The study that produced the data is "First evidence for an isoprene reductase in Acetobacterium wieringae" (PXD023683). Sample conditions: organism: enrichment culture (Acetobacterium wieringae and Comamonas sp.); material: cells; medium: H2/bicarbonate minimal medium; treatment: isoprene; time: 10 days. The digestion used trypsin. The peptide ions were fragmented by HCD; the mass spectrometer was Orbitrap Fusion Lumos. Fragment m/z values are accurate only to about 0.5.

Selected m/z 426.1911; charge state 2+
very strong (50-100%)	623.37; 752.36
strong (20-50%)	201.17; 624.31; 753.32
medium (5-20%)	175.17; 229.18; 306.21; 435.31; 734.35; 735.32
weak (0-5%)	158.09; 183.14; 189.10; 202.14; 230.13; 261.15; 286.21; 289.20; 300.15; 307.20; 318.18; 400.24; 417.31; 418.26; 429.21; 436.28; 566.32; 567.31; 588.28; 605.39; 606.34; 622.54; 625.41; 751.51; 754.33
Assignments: 175.17 is y1; 306.21 is y2; 435.31 is y3; 566.32 is y4; 623.37 is y5; 752.36 is y6; 229.18 is b2; 286.21 is b3; 158.09 is y1-NH3; 289.20 is y2-NH3; 606.34 is y5-NH3; 734.35 is y6-H2O; 400.24 is b4-NH3; 201.17 is a2; 436.28 is y3 isotope; 567.31 is y4 isotope; 624.31 is y5 isotope; 753.32 is y6 isotope
Ranked matches:
1. VEGMEMR | 99%
Monoisotopic mass: 850.3677 Da; Precursor error: -0.1 ppm; Share of listed intensity explained: 89%; Backbone bonds with an ion: 6 of 6; Neutral mass: 850.368 Da; Residues whose order the peaks leave open: none